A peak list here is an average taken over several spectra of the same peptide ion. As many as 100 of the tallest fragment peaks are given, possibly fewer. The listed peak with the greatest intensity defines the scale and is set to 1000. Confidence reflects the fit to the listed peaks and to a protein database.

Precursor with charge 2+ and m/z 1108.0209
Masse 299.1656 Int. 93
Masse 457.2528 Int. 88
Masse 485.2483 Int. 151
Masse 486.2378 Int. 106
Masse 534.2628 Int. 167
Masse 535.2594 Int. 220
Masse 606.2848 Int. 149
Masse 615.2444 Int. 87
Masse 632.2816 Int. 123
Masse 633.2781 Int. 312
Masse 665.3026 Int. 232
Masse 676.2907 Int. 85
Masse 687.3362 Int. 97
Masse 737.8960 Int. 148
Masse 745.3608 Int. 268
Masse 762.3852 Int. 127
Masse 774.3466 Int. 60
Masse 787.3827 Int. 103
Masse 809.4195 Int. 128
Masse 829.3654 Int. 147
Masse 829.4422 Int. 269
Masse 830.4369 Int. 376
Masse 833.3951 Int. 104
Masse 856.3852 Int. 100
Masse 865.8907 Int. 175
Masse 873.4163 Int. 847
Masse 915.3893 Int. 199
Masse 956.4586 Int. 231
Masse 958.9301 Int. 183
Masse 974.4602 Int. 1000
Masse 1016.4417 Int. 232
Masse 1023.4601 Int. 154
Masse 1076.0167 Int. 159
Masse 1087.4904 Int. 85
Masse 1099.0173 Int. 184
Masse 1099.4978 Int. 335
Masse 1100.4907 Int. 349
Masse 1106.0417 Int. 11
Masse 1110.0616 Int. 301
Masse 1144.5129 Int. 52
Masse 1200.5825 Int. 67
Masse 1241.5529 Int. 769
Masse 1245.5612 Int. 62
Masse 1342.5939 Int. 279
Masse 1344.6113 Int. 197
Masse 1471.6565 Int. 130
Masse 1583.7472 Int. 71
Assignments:
* 299.1656 = b3
* 457.2528 = a4
* 485.2483 = b4
* 534.2628 = y5
* 615.2444 = b5-NH3
* 632.2816 = b5
* 665.3026 = y6
* 745.3608 = b6
* 809.4195 = b7-CH4SO
* 856.3852 = b7-NH3
* 865.8907 = y16 2+
* 873.4163 = b7
* 915.3893 = y8
* 956.4586 = b8-H2O
* 958.9301 = y17 2+
* 974.4602 = b8
* 1016.4417 = y9
* 1076.0167 = precursor-CH4SO 2+
* 1087.4904 = y10
* 1099.0173 = precursor-H2O 2+
* 1099.4978 = precursor-NH3 2+
* 1144.5129 = y11
* 1241.5529 = y12
* 1342.5939 = y13
* 1583.7472 = y15
Best hit: VAQWM[Oxidation]LQTPGATSYMGC[Carbamidomethyl]IGK, probability 0.99
Modified residues: oxidation on M5 and carbamidomethylation on C17 | Chemical formula: C96H151N25O29S3 | Theoretical neutral mass: 2214.0272 Da | Order not shown by the fragments: V1-Q3, S13-Y14, G16-K20

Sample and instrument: Species: Zea mays. The spectra were recorded with CID fragmentation.